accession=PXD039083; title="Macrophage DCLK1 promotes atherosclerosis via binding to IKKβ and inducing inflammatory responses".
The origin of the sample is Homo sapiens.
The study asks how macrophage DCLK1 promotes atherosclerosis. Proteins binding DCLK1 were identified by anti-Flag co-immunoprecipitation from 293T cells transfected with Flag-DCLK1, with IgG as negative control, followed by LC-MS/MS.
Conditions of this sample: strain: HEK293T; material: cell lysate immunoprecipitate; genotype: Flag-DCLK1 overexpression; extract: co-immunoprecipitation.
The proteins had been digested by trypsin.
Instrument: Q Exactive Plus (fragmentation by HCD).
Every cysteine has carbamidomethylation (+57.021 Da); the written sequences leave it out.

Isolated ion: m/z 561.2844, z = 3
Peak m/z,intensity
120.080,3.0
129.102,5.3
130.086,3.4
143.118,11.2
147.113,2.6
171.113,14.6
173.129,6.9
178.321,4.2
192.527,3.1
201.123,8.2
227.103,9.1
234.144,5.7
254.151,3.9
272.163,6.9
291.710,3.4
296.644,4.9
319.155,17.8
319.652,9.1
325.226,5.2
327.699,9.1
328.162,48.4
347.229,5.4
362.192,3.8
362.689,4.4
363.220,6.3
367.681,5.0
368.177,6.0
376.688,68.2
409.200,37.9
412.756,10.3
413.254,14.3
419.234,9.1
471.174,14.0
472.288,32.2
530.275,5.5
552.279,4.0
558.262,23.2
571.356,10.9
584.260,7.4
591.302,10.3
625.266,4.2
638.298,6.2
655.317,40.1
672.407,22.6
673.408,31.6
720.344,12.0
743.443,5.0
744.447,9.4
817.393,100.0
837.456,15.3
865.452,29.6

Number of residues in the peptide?
It contains 15 residues.

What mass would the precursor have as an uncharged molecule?
1680.831 Da, obtained as 3 × (m/z − 1.00728).

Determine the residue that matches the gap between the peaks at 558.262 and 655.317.
With a residue mass of 97.053, proline (P) matches the gap of 97.055.

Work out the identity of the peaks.
129.102 is y1-18 | 130.086 is y1-17 | 147.113 is y1 | 173.129 is internal-LS-28 | 201.123 is internal-LS | 227.103 is internal-EP | 234.144 is y2 | 319.155 is b6-18^2 | 319.652 is b6-17^2 | 328.162 is b6^2 | 347.229 is y3 | 367.681 is b7-18^2 | 368.177 is b7-17^2 | 376.688 is b7^2 | 409.200 is y7^2 | 471.174 is internal-PEED | 558.262 is b5 | 584.260 is internal-PEEDL | 591.302 is y5 | 655.317 is b6 | 720.344 is y6 | 817.393 is y7 | 837.456 is a8 | 865.452 is b8

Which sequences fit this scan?
QSRGEPPLPEEDLSK (99%)

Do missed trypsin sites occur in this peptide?
The enzyme failed to cut after R3, giving a count of 1.

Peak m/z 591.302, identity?
You are looking at y5 at m/z 591.302, which corresponds to the last 5 residues (EDLSK), charge 1+.

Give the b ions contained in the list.
b5, b6, b7 and b8.

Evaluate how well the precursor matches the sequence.
The theoretical m/z is 561.2846, which gives an error of -0.3 ppm.